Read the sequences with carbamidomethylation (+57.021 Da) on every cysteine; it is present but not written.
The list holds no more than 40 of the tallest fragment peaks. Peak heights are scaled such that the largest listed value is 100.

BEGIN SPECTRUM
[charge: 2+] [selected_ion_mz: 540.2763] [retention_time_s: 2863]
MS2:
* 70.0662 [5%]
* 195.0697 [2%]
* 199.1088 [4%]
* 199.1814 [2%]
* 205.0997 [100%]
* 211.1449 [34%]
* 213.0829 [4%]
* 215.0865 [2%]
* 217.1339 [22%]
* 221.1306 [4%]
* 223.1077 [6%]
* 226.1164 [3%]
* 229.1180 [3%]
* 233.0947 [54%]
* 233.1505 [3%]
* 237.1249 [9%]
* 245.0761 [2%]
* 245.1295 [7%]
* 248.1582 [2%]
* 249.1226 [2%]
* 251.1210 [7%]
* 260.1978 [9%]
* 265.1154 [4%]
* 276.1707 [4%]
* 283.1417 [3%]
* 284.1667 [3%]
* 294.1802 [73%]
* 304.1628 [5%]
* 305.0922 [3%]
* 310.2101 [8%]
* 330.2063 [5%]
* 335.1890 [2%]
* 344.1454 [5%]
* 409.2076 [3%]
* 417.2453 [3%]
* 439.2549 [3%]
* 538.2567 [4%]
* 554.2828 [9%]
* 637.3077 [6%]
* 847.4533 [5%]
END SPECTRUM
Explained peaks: y2 +FK (294.18); y3 +D (409.21); y7 (847.45); b2 +MT (233.09); y2-H2O (276.17); b2-H2O (215.09); a2 (205.10); internal TP (199.11); internal PL (211.14); internal VQ[Deamidated] (229.12); internal Q[Deamidated]D (245.08); internal PLV (310.21); internal VQ[Deamidated]D (344.15); internal PLVQ[Deamidated] (439.25); internal PLVQ[Deamidated]D (554.28); P immonium (70.07)
Possible identities:
1. MTPLVQ[Deamidated]DFK	near certain, 99%
Mods: deamidation on Q6
Formula: C49H78N10O15S
Calculated monoisotopic mass: 1078.5369 Da
Error: +1.1 ppm
Explained intensity: 72%
Bonds covered: 3 of 8
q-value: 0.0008
Precursor neutral mass: 1078.538 Da
Order taken from the database: M1-T2, P3-Q6, F8-K9

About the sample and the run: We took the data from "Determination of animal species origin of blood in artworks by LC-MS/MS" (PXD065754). Tryptic digestion (2 h, 25 °C, 50 mM NH4HCO3), C18 cleanup, dried; nanoLC on PepMap C18 trap and analytical column, formic acid water/acetonitrile gradient, ESI-Q-TOF MS/MS in positive mode, data-dependent top-10 fragmentation. Sample conditions: extract: tryptic peptide digest. Digestion protease: trypsin. Run on timsTOF HT.